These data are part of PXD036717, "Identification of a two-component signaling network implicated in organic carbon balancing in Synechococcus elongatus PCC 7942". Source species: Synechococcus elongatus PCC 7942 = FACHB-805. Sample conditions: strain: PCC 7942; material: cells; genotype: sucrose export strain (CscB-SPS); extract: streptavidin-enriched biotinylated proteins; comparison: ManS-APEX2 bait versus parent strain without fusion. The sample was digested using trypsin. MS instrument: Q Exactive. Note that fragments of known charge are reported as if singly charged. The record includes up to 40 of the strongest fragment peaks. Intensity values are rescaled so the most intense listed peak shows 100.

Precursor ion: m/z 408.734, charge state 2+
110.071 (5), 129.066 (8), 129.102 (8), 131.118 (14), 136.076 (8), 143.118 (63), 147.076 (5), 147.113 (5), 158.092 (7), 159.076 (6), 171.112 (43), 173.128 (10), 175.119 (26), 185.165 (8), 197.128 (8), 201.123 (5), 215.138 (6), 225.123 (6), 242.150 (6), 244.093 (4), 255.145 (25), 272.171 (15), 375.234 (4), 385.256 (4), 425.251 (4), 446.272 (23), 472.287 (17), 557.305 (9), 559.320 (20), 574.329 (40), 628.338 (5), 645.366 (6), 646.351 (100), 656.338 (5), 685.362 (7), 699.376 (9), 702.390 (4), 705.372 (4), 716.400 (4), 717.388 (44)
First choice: VASSSLPR (0.99)
Chemical formula: C34H61N11O12 | Monoisotopic mass: 815.4501 Da | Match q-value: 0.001 | Protein: Uroporphyrinogen decarboxylase (hemE, P16891) | Protein positions: 2-9 | Species: Synechococcus elongatus | Precursor neutral mass: 815.453 Da
Explained peaks: 143.118 a2 | 158.092 y1-17 | 159.076 AS internal | 171.112 b2 | 173.128 SL-28 internal | 175.119 y1 | 201.123 SL internal | 255.145 y2-17 | 272.171 y2 | 385.256 y3 | 472.287 y4 | 559.320 y5 | 628.338 y6-18 | 646.351 y6 | 699.376 y7-18 | 717.388 y7